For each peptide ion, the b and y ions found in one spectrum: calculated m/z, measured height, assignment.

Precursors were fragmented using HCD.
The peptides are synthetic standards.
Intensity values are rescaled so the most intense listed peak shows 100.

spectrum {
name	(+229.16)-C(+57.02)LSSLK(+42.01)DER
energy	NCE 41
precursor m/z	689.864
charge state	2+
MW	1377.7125
mass                Relative intensity  Annotation
-----------------------------------------------------------
175.119             62                  y1+
304.162             100                 y2+
390.201             33                  b1+
419.188             6                   y3+
503.285             15                  b2+
590.317             16                  b3+
677.349             20                  b4+
790.433             10                  b5+
989.526             5                   y8+
1075.566            7                   b7+
}

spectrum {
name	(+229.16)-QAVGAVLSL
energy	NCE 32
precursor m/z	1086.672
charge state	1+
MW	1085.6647
mass                Relative intensity  Annotation
-----------------------------------------------------------
219.134             1                   y2+
358.229             50                  b1+
429.266             75                  b2+
528.334             69                  b3+
585.356             44                  b4+
656.393             100                 b5+
755.461             82                  b6+
868.545             38                  b7+
955.577             14                  b8+
}

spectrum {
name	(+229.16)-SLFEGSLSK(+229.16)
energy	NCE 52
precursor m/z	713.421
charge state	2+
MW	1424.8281
mass                Relative intensity  Annotation
-----------------------------------------------------------
317.202             100                 b1+
376.276             11                  y1+
430.286             31                  b2+
463.308             10                  y2+
576.392             2                   y3+
577.355             10                  b3+
663.424             1                   y4+
706.397             7                   b4+
720.445             2                   y5+
763.419             5                   b5+
850.451             2                   b6+
}

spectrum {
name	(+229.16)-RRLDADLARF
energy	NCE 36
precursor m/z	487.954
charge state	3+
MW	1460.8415
mass                Relative intensity  Annotation
-----------------------------------------------------------
166.086             26                  y1+
271.690             19                  b2++
322.187             6                   y2+
328.232             11                  b3++
385.745             98                  b4++
393.224             10                  y3+
421.264             6                   b5++
478.777             100                 b6++
506.309             64                  y4+
535.319             22                  b7++
538.796             5                   y9++
570.838             38                  b8++
621.336             17                  y5+
692.373             66                  y6+
807.400             10                  y7+
920.484             12                  y8+
}

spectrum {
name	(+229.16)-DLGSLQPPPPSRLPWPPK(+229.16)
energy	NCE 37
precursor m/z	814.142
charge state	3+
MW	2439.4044
mass                Relative intensity  Annotation
-----------------------------------------------------------
285.694             6                   y3++
345.197             33                  b1+
376.276             39                  y1+
458.281             14                  b2+
473.328             17                  y2+
515.303             17                  b3+
570.381             69                  y3+
602.335             47                  b4+
653.895             6                   y9++
702.422             28                  y10++
715.419             42                  b5+
737.914             17                  b12++
750.948             42                  y11++
756.461             6                   y4+
794.456             8                   b13++
799.474             72                  y12++
843.477             100                 b6+
853.513             11                  y5+
863.504             3                   y13++
936.022             11                  b15++
940.530             6                   b7+
966.597             6                   y6+
992.073             6                   y16++
1048.615            6                   y17++
1134.636            6                   b9+
1306.783            8                   y9+
1403.836            19                  y10+
1500.889            17                  y11+
1597.942            19                  y12+
}

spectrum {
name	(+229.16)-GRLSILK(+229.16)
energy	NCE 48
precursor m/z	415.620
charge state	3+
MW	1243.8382
mass                Relative intensity  Annotation
-----------------------------------------------------------
222.150             48                  b2++
278.692             7                   b3++
287.192             23                  b1+
322.208             22                  b4++
376.276             100                 y1+
378.750             6                   b5++
435.292             2                   b6++
443.293             6                   b2+
489.360             62                  y2+
556.377             3                   b3+
602.444             6                   y3+
643.409             5                   b4+
689.476             8                   y4+
756.493             2                   b5+
}

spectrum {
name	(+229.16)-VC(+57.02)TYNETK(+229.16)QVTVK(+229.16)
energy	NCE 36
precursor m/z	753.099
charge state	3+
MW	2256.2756
mass                Relative intensity  Annotation
-----------------------------------------------------------
329.239             67                  b1+
376.276             100                 y1+
475.344             33                  y2+
489.269             29                  b2+
576.392             83                  y3+
580.892             25                  y6++
590.317             22                  b3+
631.416             47                  y7++
675.460             46                  y4+
695.937             14                  y8++
727.889             52                  b8++
791.919             84                  b9++
803.519             35                  y5+
834.490             23                  y10++
841.453             50                  b10++
867.423             19                  b5+
885.014             28                  y11++
891.977             39                  b11++
941.511             21                  b12++
965.029             90                  y12++
996.466             40                  b6+
1097.513            17                  b7+
1160.777            8                   y6+
1261.824            6                   y7+
1390.867            3                   y8+
1454.771            4                   b8+
1504.910            5                   y9+
1681.898            4                   b10+
}